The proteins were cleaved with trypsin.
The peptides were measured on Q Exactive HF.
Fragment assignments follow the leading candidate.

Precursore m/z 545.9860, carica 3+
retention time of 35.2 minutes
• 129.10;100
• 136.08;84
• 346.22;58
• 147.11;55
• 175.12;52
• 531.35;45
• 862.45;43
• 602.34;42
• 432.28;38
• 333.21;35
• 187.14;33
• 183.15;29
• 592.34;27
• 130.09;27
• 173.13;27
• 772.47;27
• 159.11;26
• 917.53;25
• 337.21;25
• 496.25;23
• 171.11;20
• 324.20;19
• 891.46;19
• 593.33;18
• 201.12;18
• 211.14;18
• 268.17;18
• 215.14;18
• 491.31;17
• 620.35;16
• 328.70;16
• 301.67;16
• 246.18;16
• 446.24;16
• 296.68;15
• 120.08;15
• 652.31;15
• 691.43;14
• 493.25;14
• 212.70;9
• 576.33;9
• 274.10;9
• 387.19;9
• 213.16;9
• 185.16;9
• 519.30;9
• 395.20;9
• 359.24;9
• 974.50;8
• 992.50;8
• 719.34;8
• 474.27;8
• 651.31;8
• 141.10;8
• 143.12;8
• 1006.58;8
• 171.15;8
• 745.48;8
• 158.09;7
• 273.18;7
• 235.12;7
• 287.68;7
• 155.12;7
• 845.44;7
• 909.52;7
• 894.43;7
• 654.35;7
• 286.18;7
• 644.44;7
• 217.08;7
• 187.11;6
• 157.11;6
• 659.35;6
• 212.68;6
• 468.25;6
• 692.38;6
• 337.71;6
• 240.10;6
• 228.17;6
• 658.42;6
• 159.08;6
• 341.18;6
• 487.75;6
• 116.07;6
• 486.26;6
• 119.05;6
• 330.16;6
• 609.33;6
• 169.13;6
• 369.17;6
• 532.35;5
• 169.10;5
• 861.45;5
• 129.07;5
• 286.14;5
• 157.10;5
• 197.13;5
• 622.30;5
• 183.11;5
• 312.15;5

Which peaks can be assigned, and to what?
* 129.10 = y(1)-H2O
* 136.08 = imm. Y
* 147.11 = y(1)
* 531.35 = y(5)
* 602.34 = b(5)-H2O
* 432.28 = y(4)
* 333.21 = y(3)
* 130.09 = y(1)-NH3
* 917.53 = y(9)
* 891.46 = b(8)
* 491.31 = a(4)
* 620.35 = b(5)
* 301.67 = b(5)-H2O++
* 246.18 = y(2)
* 446.24 = b(8)++
* 274.10 = int(GDT)
* 387.19 = int(GDTI)
* 519.30 = b(4)
* 974.50 = b(9)-H2O
* 992.50 = b(9)
* 745.48 = y(7)
* 286.18 = int(VVS)
* 644.44 = y(6)
* 228.17 = y(2)-H2O
* 487.75 = b(9)-H2O++
* 330.16 = int(DTI)
* 312.15 = int(DTI-H2O)

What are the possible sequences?
* RKYATVGDTIVVSVK (confidence 0.99)

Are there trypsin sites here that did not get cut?
2, located after R1 and K2.

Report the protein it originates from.
Large ribosomal subunit protein uL14 (rplN, A0A1I7NCR9, Hyphomicrobium facile), residues 30 to 44.